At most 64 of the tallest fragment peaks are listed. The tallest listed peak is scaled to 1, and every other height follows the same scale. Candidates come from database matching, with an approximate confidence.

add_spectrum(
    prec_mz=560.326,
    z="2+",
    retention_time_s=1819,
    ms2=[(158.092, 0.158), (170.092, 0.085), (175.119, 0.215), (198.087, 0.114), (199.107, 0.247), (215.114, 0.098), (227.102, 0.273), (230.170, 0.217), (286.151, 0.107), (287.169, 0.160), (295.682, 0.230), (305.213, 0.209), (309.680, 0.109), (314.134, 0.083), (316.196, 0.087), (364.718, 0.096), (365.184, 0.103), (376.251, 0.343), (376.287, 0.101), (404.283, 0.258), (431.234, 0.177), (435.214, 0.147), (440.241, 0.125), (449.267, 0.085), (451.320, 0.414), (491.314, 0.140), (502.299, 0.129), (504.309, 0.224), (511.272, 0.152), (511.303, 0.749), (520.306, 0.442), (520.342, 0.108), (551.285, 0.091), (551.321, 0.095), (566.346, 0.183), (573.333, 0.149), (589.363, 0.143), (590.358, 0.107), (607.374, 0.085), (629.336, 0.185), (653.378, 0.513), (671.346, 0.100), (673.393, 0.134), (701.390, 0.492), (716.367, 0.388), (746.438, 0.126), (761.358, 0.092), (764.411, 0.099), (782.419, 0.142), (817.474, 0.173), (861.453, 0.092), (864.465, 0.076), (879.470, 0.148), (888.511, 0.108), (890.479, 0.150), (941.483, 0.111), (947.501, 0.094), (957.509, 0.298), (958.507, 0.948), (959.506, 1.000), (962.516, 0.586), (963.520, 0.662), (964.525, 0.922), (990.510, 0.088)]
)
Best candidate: (+304.21)-VSPTGAAGR
How sure: confident
Observed mass: 1118.637 Da
Labelled peaks: 175.12 -> y1, 431.23 -> y5, 629.34 -> y7, 716.37 -> y8, 404.28 -> b1, 491.31 -> b2, 746.44 -> b5, 817.47 -> b6, 888.51 -> b7, 158.09 -> y1-NH3, 215.11 -> y2-NH3, 286.15 -> y3-NH3, 376.29 -> a1, 551.32 -> parent-H2O++, 305.21 -> cleaved tag

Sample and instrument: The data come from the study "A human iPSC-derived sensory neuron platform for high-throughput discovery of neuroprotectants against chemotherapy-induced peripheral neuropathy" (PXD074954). The sample material stems from Homo sapiens. The peptides result from digestion with trypsin. The fragmentation method was HCD, and the measurements were made on Orbitrap Ascend.